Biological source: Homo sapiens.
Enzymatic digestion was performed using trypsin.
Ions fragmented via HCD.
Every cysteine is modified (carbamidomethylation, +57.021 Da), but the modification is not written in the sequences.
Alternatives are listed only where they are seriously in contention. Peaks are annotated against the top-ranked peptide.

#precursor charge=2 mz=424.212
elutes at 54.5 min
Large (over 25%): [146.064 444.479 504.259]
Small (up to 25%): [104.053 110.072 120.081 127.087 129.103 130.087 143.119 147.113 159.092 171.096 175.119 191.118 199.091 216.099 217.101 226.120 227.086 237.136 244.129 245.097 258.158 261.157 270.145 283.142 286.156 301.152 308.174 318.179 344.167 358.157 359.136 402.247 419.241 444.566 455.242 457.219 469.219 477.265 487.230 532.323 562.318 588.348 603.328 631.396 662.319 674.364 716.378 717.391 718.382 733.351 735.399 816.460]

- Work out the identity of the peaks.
  * 147.113 = y_1
* 261.157 = y_2
* 318.179 = y_3
* 504.259 = y_4
* 603.328 = y_5
* 674.364 = y_6
* 245.097 = b_2
* 344.167 = b_3
* 129.103 = y_1-H2O
* 130.087 = y_1-NH3
* 244.129 = y_2-NH3
* 301.152 = y_3-NH3
* 487.230 = y_4-NH3
* 227.086 = b_2-H2O
* 146.064 = a_1
* 217.101 = a_2
* 286.156 = VW internal
* 457.219 = VWGN internal
* 104.053 = imm M
* 159.092 = imm W

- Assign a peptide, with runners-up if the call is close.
  [Acetyl]-MAVWGNK (0.99)

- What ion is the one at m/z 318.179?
  The ion at m/z 318.179 is y_3, corresponding to the last 3 residues (GNK), charge 1+.

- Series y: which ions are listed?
  y1, y2, y3, y4, y5 and y6.

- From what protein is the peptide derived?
  Glutathione S-transferase Mu 1 (GSTM1, P09488), residues 212 to 218 (not unique: other genes encoding it, 1).

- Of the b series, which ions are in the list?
  b2 and b3.